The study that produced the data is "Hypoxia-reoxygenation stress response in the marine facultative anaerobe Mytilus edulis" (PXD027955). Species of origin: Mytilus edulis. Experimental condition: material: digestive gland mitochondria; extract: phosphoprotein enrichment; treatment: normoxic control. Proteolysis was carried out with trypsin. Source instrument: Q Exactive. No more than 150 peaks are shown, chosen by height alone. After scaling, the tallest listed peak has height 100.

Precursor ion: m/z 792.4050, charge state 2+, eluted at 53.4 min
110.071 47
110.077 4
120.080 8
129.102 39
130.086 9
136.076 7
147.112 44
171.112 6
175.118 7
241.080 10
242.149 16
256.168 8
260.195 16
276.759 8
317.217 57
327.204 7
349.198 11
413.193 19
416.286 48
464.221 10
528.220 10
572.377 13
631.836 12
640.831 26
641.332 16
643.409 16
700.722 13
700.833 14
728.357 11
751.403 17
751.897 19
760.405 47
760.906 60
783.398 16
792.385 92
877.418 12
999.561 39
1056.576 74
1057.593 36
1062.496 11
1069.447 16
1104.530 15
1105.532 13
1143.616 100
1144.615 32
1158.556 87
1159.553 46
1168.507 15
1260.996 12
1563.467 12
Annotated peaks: 147.112 y1 | 260.195 y2 | 317.217 y3 | 416.286 y4 | 572.377 y6 | 643.409 y7 | 999.561 y10 | 1056.576 y11 | 1143.616 y12 | 640.831 y13++ | 528.220 b5 | 1069.447 b11 | 1168.507 b12 | 130.086 y1-NH3 | 631.836 y13-H2O++ | 464.221 b5-CH4SO | 129.102 a2 | 760.405 p-CH4SO++ | 783.398 p-H2O++ | 171.112 internal VA | 327.204 internal VAGV | 110.071 H immonium | 641.332 y13++ isotope | 760.906 p-CH4SO++ isotope | 1144.615 y12 isotope
Sequence: VGM(ox)HSGPC(cam)VAGVVGLK
Confidence: 99%
Modified residues: oxidation on M3 and carbamidomethylation on C8; Elemental formula: C67H114N20O20S2; Monoisotopic mass: 1582.7960 Da; Precursor mass error: -0.3 ppm; Share of listed intensity explained: 60%; Protein match: Guanylate cyclase (MEDL_20073, A0A8S3RGD5); Precursor neutral mass: 1582.795 Da